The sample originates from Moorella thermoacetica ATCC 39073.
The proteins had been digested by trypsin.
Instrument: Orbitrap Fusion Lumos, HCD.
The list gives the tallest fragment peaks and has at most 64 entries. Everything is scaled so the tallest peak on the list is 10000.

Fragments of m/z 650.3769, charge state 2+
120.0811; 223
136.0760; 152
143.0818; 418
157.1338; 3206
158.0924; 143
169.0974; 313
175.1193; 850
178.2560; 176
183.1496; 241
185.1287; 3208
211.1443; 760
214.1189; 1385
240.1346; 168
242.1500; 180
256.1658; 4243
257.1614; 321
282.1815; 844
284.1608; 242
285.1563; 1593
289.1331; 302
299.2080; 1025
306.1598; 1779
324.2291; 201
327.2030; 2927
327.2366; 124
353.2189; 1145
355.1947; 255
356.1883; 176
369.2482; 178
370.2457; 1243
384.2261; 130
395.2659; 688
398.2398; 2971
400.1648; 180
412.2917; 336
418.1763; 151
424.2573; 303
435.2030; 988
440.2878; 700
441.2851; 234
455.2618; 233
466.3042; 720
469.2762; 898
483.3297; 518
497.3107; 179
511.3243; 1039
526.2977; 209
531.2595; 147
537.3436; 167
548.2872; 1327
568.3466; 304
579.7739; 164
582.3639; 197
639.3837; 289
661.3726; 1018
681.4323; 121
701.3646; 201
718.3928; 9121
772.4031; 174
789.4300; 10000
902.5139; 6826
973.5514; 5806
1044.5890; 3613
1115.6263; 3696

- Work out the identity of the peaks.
  175.1193: y1 +R
306.1598: y2 +M
435.2030: y3 +E
548.2872: y4 +L
661.3726: y5 +L
718.3928: y6 +G
789.4300: y7 +A
902.5139: y8 +L
973.5514: y9 +A
1044.5890: y10 +A
1115.6263: y11 +A
185.1287: b2 +AL
256.1658: b3 +A
327.2030: b4 +A
398.2398: b5 +A
511.3243: b6 +L
582.3639: b7 +A
639.3837: b8 +G
158.0924: y1-NH3
289.1331: y2-NH3
418.1763: y3-NH3
531.2595: y4-NH3
701.3646: y6-NH3
772.4031: y7-NH3
157.1338: a2
299.2080: a4
370.2457: a5
483.3297: a6
143.0818: AA internal
214.1189: AAA internal
242.1500: LAG internal

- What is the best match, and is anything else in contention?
  ALAAALAGLLEMR
Confidence in the match: high, 99%

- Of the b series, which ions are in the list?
  b2, b3, b4, b5, b6, b7 and b8.